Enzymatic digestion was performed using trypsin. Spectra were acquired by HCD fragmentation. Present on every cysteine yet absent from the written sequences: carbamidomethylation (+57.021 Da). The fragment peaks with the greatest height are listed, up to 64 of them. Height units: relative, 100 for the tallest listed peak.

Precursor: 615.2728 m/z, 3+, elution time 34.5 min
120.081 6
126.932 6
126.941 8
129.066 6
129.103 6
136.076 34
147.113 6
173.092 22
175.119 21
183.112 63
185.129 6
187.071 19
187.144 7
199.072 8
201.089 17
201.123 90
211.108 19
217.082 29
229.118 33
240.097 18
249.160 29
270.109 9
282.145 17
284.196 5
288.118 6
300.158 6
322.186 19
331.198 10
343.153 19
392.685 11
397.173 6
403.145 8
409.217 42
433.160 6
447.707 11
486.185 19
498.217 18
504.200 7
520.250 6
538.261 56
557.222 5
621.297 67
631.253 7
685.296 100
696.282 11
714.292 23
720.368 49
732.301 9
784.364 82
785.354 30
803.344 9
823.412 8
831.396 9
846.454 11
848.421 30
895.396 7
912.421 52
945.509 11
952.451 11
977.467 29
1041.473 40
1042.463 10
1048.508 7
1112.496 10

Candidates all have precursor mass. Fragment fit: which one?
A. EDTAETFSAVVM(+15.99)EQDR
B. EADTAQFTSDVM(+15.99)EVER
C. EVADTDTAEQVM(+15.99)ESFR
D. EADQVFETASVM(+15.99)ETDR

The peptide is EVADTDTAEQVM(+15.99)ESFR (C). The number of matched b and y ions is 2 for A, 2 for B, 16 for C and 2 for D.

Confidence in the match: 0.99
Fragment annotation:
* 120.081 = imm. F
* 173.092 = int. TA
* 175.119 = y1
* 187.071 = int. AD
* 199.072 = int. DT-H2O
* 201.089 = int. AE
* 201.123 = a2
* 211.108 = b2-H2O
* 217.082 = int. DT
* 229.118 = b2
* 270.109 = int. ADT-H2O
* 282.145 = b3-H2O
* 288.118 = int. ADT
* 300.158 = b3
* 322.186 = y2
* 343.153 = y5++
* 392.685 = y6++
* 397.173 = b4-H2O
* 403.145 = int. ADTD
* 409.217 = y3
* 447.707 = y7-H2O++
* 498.217 = b5-H2O
* 520.250 = y4-H2O
* 538.261 = y4
* 621.297 = y5-CH4SO
* 631.253 = b6
* 685.296 = y5
* 714.292 = b7-H2O
* 720.368 = y6-CH4SO
* 732.301 = b7
* 784.364 = y6
* 803.344 = b8
* 848.421 = y7-CH4SO
* 895.396 = y7-NH3
* 912.421 = y7
* 977.467 = y8-CH4SO
* 1041.473 = y8
* 1048.508 = y9-CH4SO
* 1112.496 = y9